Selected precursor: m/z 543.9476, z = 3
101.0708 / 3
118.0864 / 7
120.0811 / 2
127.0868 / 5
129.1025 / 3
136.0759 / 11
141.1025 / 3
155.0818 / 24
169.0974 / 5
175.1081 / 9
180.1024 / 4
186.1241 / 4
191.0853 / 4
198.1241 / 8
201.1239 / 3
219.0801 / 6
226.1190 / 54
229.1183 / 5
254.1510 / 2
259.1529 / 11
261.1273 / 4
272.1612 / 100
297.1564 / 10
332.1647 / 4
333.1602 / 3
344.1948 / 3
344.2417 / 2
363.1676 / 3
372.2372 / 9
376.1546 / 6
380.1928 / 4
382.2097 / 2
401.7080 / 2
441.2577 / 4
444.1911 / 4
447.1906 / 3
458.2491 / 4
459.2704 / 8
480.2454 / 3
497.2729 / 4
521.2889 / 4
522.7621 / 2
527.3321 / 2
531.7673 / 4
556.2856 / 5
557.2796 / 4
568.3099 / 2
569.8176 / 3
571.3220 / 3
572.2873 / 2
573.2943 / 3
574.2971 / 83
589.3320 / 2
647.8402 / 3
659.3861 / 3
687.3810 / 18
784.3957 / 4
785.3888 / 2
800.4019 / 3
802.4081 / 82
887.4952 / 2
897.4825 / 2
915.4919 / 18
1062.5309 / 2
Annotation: 118.0864: y1, 175.1081: y2, 272.1612: y3, 497.2729: y5, 568.3099: y6, 259.1529: b1, 372.2372: b2, 459.2704: b3, 574.2971: b4, 687.3810: b5, 802.4081: b6, 915.4919: b7, 1062.5309: b8, 254.1510: y3-18, 382.2097: y4-18, 480.2454: y5-17, 441.2577: b3-18, 556.2856: b4-18, 784.3957: b6-18, 785.3888: b6-17, 897.4825: b7-18, 344.2417: a2, 659.3861: a5, 887.4952: a7, 127.0868: internal PG-28, 141.1025: internal AP-28, 155.0818: internal PG, 169.0974: internal AP, 191.0853: internal M(+15.99)A-28, 198.1241: internal PQ-28, 201.1239: internal LS, 219.0801: internal M(+15.99)A, 226.1190: internal PQ, 229.1183: internal DI, 261.1273: internal LM(+15.99), 297.1564: internal APQ, 332.1647: internal LM(+15.99)A, 376.1546: internal DLM(+15.99), 380.1928: internal PQPG, 444.1911: internal M(+15.99)APQ, 447.1906: internal DLM(+15.99)A, 101.0708: imm. Q
Possible sequences:
* (+144.10)-NLSDIDLM(+15.99)APQPGV	secure
Modified residues: an iTRAQ 4-plex tag on the N-terminus and oxidation on M8; Molecular formula: C67[13C]3H116N17[15N]O24S; Theoretical neutral mass: 1628.8202 Da; Error: +0.5 ppm; Share of listed intensity explained: 88%; Backbone bonds with an ion: 12 of 13; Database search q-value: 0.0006; From protein: Mitochondrial import receptor subunit TOM6 homolog (TOMM6, Q96B49); Protein positions: 61-74; Protein's organism: Homo sapiens; Measured neutral mass: 1628.821 Da; Order taken from the database: P10-Q11

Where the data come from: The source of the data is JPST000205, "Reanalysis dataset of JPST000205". Source species: Homo sapiens. Recorded for this sample: strain: HCT116; material: cells; health: colorectal cancer; itraq mix: metastatic clone (116, 117) vs non-metastatic parent clone (114, 115). Peptides were generated by digestion with trypsin. MS used: LTQ Orbitrap Velos.